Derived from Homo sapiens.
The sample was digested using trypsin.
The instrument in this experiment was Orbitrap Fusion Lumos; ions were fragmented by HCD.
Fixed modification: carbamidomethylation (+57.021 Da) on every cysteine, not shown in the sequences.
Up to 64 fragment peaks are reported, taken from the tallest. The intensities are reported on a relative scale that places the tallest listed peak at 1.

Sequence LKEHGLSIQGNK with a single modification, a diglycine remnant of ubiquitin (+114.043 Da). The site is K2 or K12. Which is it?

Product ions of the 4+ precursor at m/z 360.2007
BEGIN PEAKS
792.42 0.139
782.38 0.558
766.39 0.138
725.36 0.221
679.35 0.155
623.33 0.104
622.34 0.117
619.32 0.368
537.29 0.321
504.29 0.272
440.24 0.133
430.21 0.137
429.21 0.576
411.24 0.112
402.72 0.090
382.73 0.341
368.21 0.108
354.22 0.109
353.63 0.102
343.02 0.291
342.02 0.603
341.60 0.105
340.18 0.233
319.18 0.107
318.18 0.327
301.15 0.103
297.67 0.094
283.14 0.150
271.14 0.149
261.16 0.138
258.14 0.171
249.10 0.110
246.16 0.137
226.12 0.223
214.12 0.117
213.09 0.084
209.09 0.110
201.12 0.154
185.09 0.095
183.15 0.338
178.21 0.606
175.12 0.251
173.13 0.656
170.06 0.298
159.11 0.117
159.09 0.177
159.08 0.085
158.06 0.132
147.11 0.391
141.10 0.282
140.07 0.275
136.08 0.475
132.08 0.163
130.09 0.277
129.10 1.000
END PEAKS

Answer: K2 (LK(+114.04)EHGLSIQGNK). Agreement with y1 at 147.11, y3 at 318.18 and b5++ at 340.18 is found for K2 but not for K12.

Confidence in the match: 0.99
Assigned peaks:
129.10,y1-H2O
429.21,y4-NH3
147.11,y1
318.18,y3
130.09,y1-NH3
340.18,b5++
679.35,b5
261.16,y2
440.24,b7++
622.34,b4
301.15,y3-NH3